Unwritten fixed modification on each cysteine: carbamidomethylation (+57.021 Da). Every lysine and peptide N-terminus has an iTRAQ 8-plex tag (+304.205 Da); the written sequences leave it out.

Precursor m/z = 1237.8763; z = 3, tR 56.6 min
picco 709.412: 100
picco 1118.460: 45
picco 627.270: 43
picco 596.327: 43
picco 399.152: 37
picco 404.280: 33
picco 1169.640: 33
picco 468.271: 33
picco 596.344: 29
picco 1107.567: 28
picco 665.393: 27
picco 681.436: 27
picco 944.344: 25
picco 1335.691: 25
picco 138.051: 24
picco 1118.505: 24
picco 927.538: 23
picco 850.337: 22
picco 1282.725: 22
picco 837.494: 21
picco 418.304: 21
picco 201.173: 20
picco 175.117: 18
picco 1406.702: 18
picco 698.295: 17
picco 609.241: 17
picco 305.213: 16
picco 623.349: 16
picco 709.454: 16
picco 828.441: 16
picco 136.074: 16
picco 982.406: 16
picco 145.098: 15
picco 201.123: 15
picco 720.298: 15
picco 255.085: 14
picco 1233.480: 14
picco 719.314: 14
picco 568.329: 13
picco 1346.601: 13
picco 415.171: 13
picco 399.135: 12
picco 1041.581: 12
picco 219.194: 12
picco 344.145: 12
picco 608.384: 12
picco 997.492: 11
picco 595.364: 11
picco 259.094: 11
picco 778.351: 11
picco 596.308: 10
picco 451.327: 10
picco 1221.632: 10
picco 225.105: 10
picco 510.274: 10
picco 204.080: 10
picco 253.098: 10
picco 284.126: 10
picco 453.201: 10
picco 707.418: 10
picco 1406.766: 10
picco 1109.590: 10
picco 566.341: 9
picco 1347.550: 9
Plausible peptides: {"YQLPGEDLDALISVTTDDDLDHMMHEYDR": "fairly confident"}
PTMs: only the fixed ones
Elemental formula: C152[13C]7H243N40[15N]O57S2
Monoisotopic mass: 3710.7023 Da
Precursor error: -25.6 ppm
Intensity explained: 37%
Bond coverage: 12 of 28
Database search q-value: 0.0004
Precursor neutral mass: 3710.607 Da
Residues the ladder does not order: P4-D7, L8-D9, L11-L20, H22-M23, H25-E26, Y27-D28
Peak labels:
136.074 imm Y
175.117 y1
305.213 tag ion
344.145 int DLD
453.201 y3
468.271 b1
568.329 a2
596.327 b2
681.436 a3
709.412 b3
719.314 y5
850.337 y6
1107.567 b7
1118.460 y8
1233.480 y9
1335.691 b9
1406.702 b10

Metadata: The sample was sourced from Arachis hypogaea. Sample conditions: run type: fraction series; material: shell; extract: high-pH reversed-phase peptide fraction; itraq channels: mixed treatment conditions. Cleavage enzyme: trypsin. MS/MS acquired on TripleTOF 5600.